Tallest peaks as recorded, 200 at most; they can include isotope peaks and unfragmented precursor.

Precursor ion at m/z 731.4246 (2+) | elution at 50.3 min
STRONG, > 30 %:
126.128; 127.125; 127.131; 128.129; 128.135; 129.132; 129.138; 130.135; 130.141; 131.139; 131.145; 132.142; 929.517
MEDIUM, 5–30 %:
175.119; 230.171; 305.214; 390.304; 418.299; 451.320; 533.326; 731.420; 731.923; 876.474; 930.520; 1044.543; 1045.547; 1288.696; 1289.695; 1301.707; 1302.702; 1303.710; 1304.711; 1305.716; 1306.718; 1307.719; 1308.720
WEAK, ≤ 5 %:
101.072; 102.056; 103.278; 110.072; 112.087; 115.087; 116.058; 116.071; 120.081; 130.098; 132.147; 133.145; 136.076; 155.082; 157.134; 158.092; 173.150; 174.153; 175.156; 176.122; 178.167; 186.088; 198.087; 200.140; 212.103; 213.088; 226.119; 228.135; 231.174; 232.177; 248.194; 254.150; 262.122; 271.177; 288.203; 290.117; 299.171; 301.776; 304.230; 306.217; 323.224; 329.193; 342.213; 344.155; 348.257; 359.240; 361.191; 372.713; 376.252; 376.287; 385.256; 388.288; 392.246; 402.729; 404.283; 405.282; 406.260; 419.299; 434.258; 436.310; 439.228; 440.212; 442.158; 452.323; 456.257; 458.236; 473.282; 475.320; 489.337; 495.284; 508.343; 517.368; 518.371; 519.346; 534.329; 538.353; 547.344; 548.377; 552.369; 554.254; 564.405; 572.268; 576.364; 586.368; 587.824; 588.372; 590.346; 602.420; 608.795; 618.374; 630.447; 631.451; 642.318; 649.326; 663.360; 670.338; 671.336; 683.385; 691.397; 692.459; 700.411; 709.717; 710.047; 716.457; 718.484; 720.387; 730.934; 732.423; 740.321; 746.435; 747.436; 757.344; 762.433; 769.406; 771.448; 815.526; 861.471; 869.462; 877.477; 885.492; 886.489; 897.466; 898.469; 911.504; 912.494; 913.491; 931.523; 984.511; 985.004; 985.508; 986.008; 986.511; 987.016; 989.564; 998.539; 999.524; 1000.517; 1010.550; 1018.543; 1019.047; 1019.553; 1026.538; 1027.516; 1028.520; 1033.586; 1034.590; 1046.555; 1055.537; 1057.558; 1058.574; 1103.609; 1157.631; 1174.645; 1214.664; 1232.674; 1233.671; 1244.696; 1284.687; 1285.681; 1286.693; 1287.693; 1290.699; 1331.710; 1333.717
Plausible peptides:
- [+304.2071]-IN[+0.9840]GTANINAIR | firm, 99%
Chemical formula: C56[13C]7H109N17[15N]2O20
Calculated monoisotopic mass: 1460.8272 Da
Intensity explained: 77%
Bonds covered: 10 of 10
Precursor neutral mass: 1460.835 Da
Residues the ladder does not order: none
Ions assigned:
  175.12 y1
  288.20 y2
  359.24 y3
  473.28 y4
  586.37 y5
  700.41 y6
  771.45 y7
  929.52 y9
  1044.54 y10
  418.30 b1
  533.33 b2
  590.35 b3
  691.40 b4
  762.43 b5
  876.47 b6
  989.56 b7
  1103.61 b8
  1174.65 b9
  158.09 y1-NH3
  271.18 y2-NH3
  342.21 y3-NH3
  456.26 y4-NH3
  683.39 y6-NH3
  911.50 y9-H2O
  912.49 y9-NH3
  1026.54 y10-H2O
  1027.52 y10-NH3
  390.30 a1
  731.42 prec^2+
  186.09 internal-AN
  200.14 internal-NI-CO
  228.14 internal-NI
  299.17 internal-ANI
  344.16 internal-GTAN
  112.09 imm. R-NH3
  305.21 tag ion
  126.13 reporter
  127.13 reporter
  127.13 reporter
  128.13 reporter
  128.14 reporter
  129.13 reporter
  129.14 reporter
  130.14 reporter
  130.14 reporter
  131.14 reporter
  131.15 reporter
  132.14 reporter
  132.15 reporter
  133.15 reporter
  176.12 y1 M+1
  306.22 tag ion M+1
  419.30 b1 M+1
  534.33 b2 M+1
  731.92 prec^2+ M+1
  732.42 prec^2+ M+2
  877.48 b6 M+1
  913.49 y9-NH3 M+1
  930.52 y9 M+1
  931.52 y9 M+2
  1028.52 y10-NH3 M+1
  1045.55 y10 M+1
  1046.56 y10 M+2

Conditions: Organism: Arabidopsis thaliana. The sample: material: seedlings; medium: MS solid medium. The proteins were cleaved with trypsin. Instrument: Q Exactive HF, HCD.